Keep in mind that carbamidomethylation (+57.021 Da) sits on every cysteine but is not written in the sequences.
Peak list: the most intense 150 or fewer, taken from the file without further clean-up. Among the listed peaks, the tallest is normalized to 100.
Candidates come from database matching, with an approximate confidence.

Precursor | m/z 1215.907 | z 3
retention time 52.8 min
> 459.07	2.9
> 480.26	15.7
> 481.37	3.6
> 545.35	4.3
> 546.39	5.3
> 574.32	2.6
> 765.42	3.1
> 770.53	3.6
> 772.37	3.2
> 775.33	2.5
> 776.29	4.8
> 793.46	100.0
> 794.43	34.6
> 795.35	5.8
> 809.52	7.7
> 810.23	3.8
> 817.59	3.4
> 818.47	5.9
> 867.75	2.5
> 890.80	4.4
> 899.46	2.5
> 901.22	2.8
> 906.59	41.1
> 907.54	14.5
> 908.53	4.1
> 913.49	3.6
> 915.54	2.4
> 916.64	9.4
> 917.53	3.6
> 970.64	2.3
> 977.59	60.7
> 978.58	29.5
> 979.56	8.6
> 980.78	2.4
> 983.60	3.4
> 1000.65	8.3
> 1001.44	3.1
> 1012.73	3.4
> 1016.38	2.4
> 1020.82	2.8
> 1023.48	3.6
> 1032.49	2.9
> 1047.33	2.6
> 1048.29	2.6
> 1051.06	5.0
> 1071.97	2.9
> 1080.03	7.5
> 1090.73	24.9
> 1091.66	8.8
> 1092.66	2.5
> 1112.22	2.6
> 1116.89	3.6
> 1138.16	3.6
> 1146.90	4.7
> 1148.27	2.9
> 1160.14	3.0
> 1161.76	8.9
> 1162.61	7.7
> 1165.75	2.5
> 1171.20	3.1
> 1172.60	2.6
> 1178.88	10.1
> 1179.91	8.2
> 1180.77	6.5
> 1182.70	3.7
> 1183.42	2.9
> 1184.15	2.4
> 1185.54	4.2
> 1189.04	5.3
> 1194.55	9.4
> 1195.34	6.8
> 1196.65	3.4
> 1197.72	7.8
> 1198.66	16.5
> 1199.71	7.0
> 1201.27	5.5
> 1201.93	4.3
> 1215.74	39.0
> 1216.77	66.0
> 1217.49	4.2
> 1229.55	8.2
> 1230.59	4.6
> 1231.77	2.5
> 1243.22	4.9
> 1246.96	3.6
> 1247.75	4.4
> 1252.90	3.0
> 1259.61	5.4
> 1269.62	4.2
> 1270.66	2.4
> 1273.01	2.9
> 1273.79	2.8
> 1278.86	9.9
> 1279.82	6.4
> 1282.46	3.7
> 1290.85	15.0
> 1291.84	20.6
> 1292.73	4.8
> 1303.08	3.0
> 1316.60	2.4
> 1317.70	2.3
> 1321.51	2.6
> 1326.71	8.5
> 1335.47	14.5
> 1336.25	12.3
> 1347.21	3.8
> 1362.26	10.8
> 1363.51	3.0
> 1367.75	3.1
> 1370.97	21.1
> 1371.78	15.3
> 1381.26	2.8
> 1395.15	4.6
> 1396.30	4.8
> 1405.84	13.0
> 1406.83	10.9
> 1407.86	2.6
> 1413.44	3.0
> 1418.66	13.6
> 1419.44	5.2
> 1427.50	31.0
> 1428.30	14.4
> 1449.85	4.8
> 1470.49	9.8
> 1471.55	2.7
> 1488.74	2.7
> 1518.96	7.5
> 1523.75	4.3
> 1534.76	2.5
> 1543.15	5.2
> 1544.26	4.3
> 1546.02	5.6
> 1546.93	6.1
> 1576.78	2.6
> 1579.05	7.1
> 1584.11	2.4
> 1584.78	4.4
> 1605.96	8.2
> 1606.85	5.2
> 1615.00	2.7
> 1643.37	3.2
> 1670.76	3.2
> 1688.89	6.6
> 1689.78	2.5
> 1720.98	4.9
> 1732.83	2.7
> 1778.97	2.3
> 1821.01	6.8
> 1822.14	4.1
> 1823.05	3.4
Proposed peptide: TCVEAM(+15.99)GATQGHTQSLHTNSLDEAIALPTDFSAR
Estimated probability: 0.99
Mods: oxidation on M6; Elemental formula: C151H241N45O56S2; Bond coverage: 16 of 33; Organism: Cutibacterium granulosum; Precursor neutral mass: 3644.699 Da
Peak annotations:
480.26,y4
481.37,y4 isotope
765.42,b7
793.46,y7
794.43,y7 isotope
906.59,y8
907.54,y8 isotope
977.59,y9
978.58,y9 isotope
1090.73,y10
1091.66,y10 isotope
1161.76,y11
1162.61,y11 isotope
1178.88,b22++
1194.55,y22++
1259.61,b12
1278.86,b24++
1290.85,y12
1335.47,b25++
1370.97,b26++
1405.84,y13
1406.83,y13 isotope
1427.50,b27++
1488.74,b14
1518.96,y14
1605.96,y15
1606.85,y15 isotope
1643.37,y31++
1688.89,b16
1689.78,b16 isotope
1821.01,y17
1822.14,y17 isotope

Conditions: The material is from Cutibacterium granulosum DSM 20700. Cleavage enzyme: trypsin. The fragmentation method was CID, and the measurements were made on Orbitrap Fusion Lumos. Fragment m/z values are accurate only to about 0.5.